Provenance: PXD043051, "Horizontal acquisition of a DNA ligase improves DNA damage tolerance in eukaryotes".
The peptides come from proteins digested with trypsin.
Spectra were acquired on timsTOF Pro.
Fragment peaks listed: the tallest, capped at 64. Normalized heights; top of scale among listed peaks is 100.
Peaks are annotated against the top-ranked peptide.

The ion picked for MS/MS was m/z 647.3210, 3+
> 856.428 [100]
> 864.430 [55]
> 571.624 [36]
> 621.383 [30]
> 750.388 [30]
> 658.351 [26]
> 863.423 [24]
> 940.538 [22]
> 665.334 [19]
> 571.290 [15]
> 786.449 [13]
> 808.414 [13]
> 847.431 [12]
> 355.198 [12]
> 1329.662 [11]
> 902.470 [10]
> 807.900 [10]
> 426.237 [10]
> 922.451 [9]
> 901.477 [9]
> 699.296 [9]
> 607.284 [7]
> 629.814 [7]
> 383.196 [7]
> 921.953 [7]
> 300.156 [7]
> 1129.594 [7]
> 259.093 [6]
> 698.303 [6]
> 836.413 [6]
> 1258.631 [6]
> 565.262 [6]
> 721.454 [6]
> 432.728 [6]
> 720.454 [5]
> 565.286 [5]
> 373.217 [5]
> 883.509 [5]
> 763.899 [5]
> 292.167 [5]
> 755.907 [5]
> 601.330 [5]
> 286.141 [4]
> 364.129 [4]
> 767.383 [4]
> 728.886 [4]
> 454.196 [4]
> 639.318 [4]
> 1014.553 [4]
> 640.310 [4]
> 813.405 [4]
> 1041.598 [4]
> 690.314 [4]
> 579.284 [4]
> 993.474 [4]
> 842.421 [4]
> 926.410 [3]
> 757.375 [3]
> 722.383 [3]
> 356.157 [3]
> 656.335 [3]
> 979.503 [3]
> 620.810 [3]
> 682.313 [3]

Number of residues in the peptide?
18 residues in total.

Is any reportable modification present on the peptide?
No, none to report.

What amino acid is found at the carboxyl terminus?
The residue is arginine (R).

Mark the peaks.
373.22: y3
601.33: y5
658.35: y6
786.45: y7
901.48: y8
1014.55: y9
1129.59: y10
565.29: y10^2
1258.63: y11
629.81: y11^2
1329.66: y12
665.33: y12^2
750.39: y14^2
807.90: y15^2
856.43: y16^2
571.29: y16^3
921.95: y17^2
682.31: b7
926.41: b9
292.17: y5-H2O^2
620.81: y11-H2O^2
656.34: y12-H2O^2
847.43: y16-H2O^2
286.14: int DGL
922.45: y17^2 isotope

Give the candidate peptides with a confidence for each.
PMPDGLAEDIDKGEVTPR
Match confidence: 99%